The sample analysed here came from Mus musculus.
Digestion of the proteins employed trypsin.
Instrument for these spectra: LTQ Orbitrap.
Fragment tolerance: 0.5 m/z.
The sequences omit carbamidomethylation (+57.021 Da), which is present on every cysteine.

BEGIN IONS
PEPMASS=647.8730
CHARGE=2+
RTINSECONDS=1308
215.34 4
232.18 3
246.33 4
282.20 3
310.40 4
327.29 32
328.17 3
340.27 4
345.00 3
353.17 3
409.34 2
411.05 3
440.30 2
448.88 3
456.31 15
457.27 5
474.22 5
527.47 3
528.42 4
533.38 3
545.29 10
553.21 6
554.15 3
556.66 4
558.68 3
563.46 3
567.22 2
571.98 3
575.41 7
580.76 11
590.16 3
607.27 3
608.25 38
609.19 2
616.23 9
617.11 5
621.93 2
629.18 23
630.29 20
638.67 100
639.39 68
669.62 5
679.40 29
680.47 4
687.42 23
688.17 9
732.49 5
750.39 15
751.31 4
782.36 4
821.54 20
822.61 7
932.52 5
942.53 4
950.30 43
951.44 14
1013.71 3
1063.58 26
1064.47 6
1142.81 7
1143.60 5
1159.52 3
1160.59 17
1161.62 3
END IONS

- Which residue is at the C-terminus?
  Lysine, K.

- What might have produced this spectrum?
  K[+6.0201]PLEAAAPGTAEK[+6.0201] (prob. 99%)

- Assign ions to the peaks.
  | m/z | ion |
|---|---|
| 232.18 | b2 |
| 282.20 | y2 |
| 327.29 | b3-H2O |
| 340.27 | y7^2 |
| 353.17 | y3 |
| 456.31 | b4-H2O |
| 474.22 | b4 |
| 528.42 | b5-NH3 |
| 545.29 | b5 |
| 580.76 | y12^2 |
| 608.25 | y6 |
| 609.19 | y6 iso1 |
| 616.23 | b6 |
| 617.11 | b6 iso1 |
| 638.67 | precursor-H2O^2 |
| 679.40 | y7 |
| 680.47 | y7 iso1 |
| 687.42 | b7 |
| 732.49 | y8-H2O |
| 750.39 | y8 |
| 751.31 | y8 iso1 |
| 821.54 | y9 |
| 822.61 | y9 iso1 |
| 932.52 | y10-H2O |
| 942.53 | b10 |
| 950.30 | y10 |
| 951.44 | y10 iso1 |
| 1013.71 | b11 |
| 1063.58 | y11 |
| 1064.47 | y11 iso1 |
| 1160.59 | y12 |
| 1161.62 | y12 iso1 |

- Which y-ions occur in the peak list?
  y2, y3, y6, y7, y8, y9, y10, y11 and y12.

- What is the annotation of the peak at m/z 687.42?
  m/z 687.42, ion b7, the first 7 residues (KPLEAAA), charge 1+.